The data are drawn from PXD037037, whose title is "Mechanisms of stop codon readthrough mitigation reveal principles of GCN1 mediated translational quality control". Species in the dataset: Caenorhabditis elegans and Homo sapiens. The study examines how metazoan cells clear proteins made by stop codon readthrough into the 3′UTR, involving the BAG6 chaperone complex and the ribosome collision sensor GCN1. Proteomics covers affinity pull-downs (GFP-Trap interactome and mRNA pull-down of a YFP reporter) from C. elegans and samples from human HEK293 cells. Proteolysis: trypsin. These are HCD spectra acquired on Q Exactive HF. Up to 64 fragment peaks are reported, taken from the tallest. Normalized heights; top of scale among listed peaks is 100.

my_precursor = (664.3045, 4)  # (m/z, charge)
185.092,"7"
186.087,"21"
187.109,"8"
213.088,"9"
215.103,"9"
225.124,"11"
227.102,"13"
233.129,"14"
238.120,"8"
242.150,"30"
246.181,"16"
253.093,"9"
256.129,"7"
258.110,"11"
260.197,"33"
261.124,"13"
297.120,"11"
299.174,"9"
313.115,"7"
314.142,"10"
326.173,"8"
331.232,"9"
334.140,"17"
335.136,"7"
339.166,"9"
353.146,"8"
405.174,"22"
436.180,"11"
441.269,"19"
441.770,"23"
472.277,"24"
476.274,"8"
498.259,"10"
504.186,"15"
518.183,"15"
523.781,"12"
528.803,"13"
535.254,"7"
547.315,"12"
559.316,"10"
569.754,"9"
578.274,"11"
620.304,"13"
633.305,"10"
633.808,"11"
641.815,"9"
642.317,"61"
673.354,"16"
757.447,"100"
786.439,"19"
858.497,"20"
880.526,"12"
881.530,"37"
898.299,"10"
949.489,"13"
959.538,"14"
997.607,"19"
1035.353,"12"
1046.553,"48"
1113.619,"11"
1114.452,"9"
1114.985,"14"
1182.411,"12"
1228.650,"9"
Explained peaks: 246.18 -> y2+, 472.28 -> y4+, 559.32 -> y5+, 673.35 -> y6+, 786.44 -> y7+, 1046.55 -> y9+, 523.78 -> y9++, 242.15 -> b2+, 299.17 -> b3+, 225.12 -> b2-NH3+, 326.17 -> internal PEV
Putative IDs:
- IQGQPDC[+57.0215]ASHDDHFPYLNSPEVK: 0.90
Molecular formula: C115H168N32O39S | Calculated mass: 2653.1867 Da | Explained intensity: 20% | Protein's organism: Caenorhabditis elegans | Neutral mass: 2653.189 Da | Residues the ladder does not order: I1-Q2, Q4-F14, P15-Y16, P20-E21, V22-K23